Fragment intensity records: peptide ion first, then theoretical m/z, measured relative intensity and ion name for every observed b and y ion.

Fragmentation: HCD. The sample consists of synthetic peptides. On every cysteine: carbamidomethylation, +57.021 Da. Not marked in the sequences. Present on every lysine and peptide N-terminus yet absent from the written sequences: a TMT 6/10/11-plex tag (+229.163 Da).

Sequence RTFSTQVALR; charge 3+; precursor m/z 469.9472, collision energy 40
175.119 1.00 = y1, 193.639 0.13 = b1 2+, 244.163 0.07 = b2 2+, 288.203 0.13 = y2, 317.697 0.02 = b3 2+, 359.240 0.45 = y3, 361.213 0.06 = b4 2+, 386.271 0.03 = b1
387.727 0.01 = y7 2+, 411.737 0.13 = b5 2+, 458.309 0.45 = y4, 461.261 0.02 = y8 2+, 475.766 0.89 = b6 2+, 487.319 0.02 = b2, 525.301 0.26 = b7 2+, 560.819 0.14 = b8 2+
586.367 0.27 = y5, 617.361 0.31 = b9 2+, 634.387 0.02 = b3, 687.415 0.19 = y6, 721.419 0.03 = b4, 774.447 0.16 = y7, 822.467 0.08 = b5, 921.515 0.09 = y8
950.526 0.18 = b6, 1022.563 0.10 = y9, 1049.594 0.04 = b7, 1120.631 0.02 = b8

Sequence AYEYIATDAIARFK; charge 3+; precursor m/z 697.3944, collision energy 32
301.207 0.13 = b1, 340.226 0.02 = y3 2+, 375.745 0.03 = y4 2+, 376.276 0.07 = y1, 464.271 0.06 = b2, 467.805 1.00 = y6 2+, 523.344 0.09 = y2, 575.843 0.04 = y8 2+
593.313 0.12 = b3, 611.361 0.04 = y9 2+, 667.903 0.05 = y10 2+, 749.435 0.15 = y11 2+, 756.377 0.13 = b4, 784.420 0.06 = b12 2+, 813.956 0.06 = y12 2+, 869.461 0.09 = b5
895.488 0.15 = y13 2+, 940.498 0.05 = b6, 1150.678 0.03 = y8, 1156.572 0.16 = b8, 1221.715 0.02 = y9, 1227.609 0.03 = b9

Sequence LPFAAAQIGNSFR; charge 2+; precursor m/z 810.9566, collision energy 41
175.119 0.39 = y1, 322.187 0.12 = y2, 343.254 1.00 = b1, 409.219 0.09 = y3, 440.307 0.06 = b2, 523.262 0.05 = y4, 580.284 0.18 = y5, 587.375 0.12 = b3
658.413 0.21 = b4, 693.368 0.11 = y6, 729.450 0.19 = b5, 800.487 0.12 = b6, 821.426 0.08 = y7, 892.464 0.12 = y8, 928.545 0.10 = b7, 963.501 0.15 = y9
1034.538 0.18 = y10, 1181.606 0.12 = y11, 1278.659 0.70 = y12

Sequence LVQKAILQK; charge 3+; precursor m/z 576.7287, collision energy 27
499.842 0.50 = b5 2+, 556.384 1.00 = b6 2+, 612.926 0.50 = b7 2+, 617.418 0.50 = y3, 693.466 0.50 = y8 2+

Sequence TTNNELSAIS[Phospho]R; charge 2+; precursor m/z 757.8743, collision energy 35
175.119 0.65 = y1, 331.218 0.49 = b1, 432.266 0.21 = b2, 546.308 0.23 = b3, 789.394 1.00 = b5, 902.478 0.39 = b6, 989.510 0.43 = b7, 1060.547 0.26 = b8